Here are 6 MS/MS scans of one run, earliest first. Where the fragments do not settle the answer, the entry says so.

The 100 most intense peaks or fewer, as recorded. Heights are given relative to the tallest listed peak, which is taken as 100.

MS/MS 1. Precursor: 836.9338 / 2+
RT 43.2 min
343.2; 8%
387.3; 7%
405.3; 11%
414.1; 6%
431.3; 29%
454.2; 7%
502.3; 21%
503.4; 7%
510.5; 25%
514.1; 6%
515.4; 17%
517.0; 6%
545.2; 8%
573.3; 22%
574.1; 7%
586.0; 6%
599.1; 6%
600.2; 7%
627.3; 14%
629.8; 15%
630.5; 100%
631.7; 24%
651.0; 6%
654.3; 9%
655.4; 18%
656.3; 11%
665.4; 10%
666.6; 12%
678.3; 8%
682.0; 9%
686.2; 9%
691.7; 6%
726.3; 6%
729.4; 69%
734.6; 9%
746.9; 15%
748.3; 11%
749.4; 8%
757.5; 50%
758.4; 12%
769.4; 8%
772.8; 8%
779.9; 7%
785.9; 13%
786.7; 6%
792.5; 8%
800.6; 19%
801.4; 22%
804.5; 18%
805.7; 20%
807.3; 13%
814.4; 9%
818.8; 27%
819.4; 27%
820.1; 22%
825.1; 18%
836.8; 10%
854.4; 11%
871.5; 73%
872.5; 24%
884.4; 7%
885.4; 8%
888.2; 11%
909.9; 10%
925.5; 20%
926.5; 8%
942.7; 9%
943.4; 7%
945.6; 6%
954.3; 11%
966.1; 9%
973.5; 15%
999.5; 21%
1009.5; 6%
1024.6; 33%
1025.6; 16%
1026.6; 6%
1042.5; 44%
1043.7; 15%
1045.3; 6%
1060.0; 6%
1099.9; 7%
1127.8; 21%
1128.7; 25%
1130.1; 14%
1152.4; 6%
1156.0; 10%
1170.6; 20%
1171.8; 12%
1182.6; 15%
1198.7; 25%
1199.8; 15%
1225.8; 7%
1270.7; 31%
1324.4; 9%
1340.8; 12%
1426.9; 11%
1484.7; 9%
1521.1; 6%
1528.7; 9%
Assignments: y4 = 431.3, y5 = 502.3, y6 = 573.3, y7 = 630.5, y8 = 729.4, y9 = 800.6, y10 = 871.5, y11 = 999.5, y12 = 1127.8, y13 = 1198.7, y16²⁺ = 757.5, b6 = 545.2, b8 = 801.4, b10 = 943.4, b11 = 1042.5, b13 = 1170.6, b16 = 1426.9, y4-NH3 = 414.1, b7-H2O = 655.4, b10-H2O = 925.5, b11-H2O = 1024.6, b9-H2O or y10-NH3 = 854.4, y5+i = 503.4, y7+i = 631.7, b13+i = 1171.8, y13+i = 1199.8
Shortlist:
  GTPFAAQQAAVGAANAAR at M+1 (99%)
PTMs: none | Theoretical neutral mass: 1670.8489 Da | Bond coverage: 12 of 17 | Source protein: Small ribosomal subunit protein uS11 (rpsK, A0A7W7ZA40) | Order not fixed by the main ion series: G1-T2, P3-A5, N15-A16, A17-R18

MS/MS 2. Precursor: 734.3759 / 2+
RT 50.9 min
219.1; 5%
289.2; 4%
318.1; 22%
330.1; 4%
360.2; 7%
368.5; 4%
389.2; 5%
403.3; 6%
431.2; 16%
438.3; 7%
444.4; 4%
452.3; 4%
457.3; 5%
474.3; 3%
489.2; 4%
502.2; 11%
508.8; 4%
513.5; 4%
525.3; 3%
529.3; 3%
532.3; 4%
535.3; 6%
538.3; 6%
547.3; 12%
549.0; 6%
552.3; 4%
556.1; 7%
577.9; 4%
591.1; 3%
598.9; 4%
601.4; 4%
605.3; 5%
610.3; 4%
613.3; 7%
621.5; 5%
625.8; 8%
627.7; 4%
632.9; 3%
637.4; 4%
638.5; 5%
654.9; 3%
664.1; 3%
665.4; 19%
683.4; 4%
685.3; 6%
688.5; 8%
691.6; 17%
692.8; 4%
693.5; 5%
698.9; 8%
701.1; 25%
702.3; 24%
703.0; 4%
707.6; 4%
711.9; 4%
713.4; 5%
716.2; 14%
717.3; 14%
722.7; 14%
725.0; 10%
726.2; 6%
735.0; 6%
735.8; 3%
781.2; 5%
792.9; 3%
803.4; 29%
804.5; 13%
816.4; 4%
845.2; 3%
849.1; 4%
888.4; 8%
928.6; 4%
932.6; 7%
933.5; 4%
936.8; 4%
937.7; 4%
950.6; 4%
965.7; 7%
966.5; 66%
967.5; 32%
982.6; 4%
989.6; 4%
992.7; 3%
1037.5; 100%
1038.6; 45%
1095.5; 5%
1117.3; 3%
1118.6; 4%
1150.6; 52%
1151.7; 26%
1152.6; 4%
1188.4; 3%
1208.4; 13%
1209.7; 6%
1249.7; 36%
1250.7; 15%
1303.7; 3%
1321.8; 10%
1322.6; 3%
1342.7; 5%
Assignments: no assignments
Shortlist: no peptide assigned

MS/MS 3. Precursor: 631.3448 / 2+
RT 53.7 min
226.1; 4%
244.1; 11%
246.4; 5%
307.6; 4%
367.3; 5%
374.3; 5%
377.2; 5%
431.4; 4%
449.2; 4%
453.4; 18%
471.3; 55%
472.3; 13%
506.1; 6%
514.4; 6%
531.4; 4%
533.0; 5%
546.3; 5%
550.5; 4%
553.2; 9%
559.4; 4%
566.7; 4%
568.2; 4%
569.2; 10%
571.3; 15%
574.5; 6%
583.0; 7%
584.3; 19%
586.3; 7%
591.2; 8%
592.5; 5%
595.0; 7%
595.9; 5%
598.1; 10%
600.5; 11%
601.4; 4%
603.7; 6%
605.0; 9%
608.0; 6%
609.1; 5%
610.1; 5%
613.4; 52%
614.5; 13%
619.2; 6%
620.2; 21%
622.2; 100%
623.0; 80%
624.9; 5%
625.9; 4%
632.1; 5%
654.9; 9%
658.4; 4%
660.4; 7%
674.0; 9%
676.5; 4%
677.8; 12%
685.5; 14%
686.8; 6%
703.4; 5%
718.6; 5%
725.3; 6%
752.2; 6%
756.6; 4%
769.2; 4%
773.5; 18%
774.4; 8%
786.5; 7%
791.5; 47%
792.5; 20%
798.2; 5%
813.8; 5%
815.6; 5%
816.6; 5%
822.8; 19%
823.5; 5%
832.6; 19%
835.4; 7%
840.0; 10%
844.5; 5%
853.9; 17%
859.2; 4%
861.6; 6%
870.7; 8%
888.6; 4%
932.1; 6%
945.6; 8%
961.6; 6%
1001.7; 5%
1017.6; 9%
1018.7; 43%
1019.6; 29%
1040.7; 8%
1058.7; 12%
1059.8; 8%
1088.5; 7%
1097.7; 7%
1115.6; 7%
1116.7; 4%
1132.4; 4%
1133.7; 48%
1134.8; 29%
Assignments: y4 = 374.3, y5 = 471.3, y6 = 584.3, y7 = 685.5, y8 = 832.6, y9 = 961.6, y10 = 1018.7, y11 = 1133.7, b2 = 244.1, b7 = 791.5, b8 = 888.6, b9 = 945.6, b10 = 1058.7, y5-H2O = 453.4, y8-NH3 = 815.6, b2-H2O = 226.1, b5-H2O = 559.4, b6-H2O = 660.4, b7-H2O = 773.5, b10-H2O = 1040.7, b11-H2O = 1097.7, precursor-H2O²⁺ = 622.2, y5+i = 472.3, b7+i = 792.5, y10+i = 1019.6, b10+i = 1059.8, y11+i = 1134.8
Shortlist:
  KN[Deamidated]GEFTIPGIGK (65%)
  KN[Deamidated]GEFTIPGLGK (30%)

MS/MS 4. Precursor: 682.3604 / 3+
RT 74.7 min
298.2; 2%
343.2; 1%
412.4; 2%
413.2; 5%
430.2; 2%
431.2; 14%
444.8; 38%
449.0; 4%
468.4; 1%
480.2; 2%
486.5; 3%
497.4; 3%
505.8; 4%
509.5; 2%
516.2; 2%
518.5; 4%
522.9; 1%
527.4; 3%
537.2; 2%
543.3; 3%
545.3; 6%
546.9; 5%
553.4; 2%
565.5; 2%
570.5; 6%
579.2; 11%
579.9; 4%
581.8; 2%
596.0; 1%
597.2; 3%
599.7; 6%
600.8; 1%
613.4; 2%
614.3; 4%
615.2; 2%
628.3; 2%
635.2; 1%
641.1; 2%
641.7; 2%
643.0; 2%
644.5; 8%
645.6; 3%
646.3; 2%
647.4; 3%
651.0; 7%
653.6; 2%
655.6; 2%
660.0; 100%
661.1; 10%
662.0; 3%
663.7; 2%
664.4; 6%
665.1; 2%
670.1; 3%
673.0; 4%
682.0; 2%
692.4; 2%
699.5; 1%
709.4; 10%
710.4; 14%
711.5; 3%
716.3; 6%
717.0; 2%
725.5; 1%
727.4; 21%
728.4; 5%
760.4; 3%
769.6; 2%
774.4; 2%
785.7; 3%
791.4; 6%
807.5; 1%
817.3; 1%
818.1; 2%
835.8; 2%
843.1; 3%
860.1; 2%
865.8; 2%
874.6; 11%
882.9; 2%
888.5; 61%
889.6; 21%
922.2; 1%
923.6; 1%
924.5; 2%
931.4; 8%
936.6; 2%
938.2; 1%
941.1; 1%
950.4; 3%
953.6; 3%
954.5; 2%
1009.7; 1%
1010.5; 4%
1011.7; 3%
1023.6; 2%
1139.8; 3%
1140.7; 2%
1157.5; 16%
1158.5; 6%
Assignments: y4 = 430.2, y5 = 545.3, y6 = 644.5, y9²⁺ = 518.5, y10²⁺ = 546.9, y12²⁺ = 660.0, y16²⁺ = 874.6, b6 = 614.3, b7 = 727.4, b9 = 953.6, b10 = 1010.5, b10²⁺ = 505.8, b7-H2O = 709.4, b7-NH3 = 710.4, b6+i = 615.2, y6+i = 645.6, b7-NH3+i = 711.5, b7+i = 728.4, b9+i = 954.5
Shortlist:
  AILNDSLPEGMPYVN[Deamidated]GLLK (90%)
PTMs: deamidation on N15 | Theoretical neutral mass: 2044.0551 Da | Bond coverage: 8 of 18 | Source protein: DNA-directed RNA polymerase subunit beta' (rpoC, A0A4Q0T5L3) | Order not fixed by the main ion series: A1-L3, N4-S6, P8-E9, M11-Y13, G16-K19

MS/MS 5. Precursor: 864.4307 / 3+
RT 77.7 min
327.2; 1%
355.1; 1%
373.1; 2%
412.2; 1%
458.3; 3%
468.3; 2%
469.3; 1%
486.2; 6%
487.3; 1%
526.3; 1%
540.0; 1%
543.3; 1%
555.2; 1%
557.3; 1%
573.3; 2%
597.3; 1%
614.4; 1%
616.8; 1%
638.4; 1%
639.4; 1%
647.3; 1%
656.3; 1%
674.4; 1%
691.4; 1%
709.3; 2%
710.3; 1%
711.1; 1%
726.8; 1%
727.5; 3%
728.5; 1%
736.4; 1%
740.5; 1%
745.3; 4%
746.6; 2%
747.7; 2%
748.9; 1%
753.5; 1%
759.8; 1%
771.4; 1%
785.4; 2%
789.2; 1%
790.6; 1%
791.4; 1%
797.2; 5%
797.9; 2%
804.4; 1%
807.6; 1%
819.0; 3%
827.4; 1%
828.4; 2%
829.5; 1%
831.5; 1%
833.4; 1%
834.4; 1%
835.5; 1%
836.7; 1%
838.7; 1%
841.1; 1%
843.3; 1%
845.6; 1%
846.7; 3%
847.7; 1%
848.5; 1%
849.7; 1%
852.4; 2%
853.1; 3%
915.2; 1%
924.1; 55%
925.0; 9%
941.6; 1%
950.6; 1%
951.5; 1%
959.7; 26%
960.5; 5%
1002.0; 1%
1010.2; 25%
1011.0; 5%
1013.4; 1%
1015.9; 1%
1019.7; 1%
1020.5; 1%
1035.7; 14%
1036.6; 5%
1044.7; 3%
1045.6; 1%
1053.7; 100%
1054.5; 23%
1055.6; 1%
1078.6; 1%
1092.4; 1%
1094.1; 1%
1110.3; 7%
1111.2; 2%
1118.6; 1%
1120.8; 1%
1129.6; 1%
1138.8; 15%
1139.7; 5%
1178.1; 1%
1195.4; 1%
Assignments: no assignments
Shortlist: unknown

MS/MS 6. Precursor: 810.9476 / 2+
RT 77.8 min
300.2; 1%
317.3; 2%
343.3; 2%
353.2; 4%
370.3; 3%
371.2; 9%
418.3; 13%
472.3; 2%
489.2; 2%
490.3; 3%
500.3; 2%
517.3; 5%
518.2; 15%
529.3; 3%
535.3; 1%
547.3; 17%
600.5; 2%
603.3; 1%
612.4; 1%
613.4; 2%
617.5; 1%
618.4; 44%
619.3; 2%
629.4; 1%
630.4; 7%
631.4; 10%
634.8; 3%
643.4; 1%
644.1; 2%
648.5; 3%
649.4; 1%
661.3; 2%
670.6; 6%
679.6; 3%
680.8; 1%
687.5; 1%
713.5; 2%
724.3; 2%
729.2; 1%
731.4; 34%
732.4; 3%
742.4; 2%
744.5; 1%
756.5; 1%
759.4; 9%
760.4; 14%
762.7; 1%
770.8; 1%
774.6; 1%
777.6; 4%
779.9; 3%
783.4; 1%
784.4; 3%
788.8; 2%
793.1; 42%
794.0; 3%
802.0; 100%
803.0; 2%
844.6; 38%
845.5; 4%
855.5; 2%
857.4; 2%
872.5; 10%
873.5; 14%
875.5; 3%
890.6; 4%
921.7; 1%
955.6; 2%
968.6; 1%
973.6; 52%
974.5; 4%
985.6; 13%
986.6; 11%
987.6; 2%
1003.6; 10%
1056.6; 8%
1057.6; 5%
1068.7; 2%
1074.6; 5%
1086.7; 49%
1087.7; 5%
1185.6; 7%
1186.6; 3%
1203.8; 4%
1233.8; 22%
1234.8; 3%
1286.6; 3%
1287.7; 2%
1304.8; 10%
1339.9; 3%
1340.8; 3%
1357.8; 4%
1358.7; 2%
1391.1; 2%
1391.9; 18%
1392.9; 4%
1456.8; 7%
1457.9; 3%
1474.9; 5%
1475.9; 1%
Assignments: no assignments
Shortlist: no reliable match

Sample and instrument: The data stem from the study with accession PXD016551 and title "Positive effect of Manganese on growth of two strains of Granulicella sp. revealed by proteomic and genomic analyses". Organism of origin: Granulicella sp. Sample conditions: strain: WH15; genome: CP042596; material: cells (cytosolic protein extract); time: day 4 of growth; medium: PSYL5 medium. Digested with trypsin. Mass spectrometer: LTQ Orbitrap Velos. Fragmentation method: CID. Expect fragment mass errors of up to 0.5 m/z.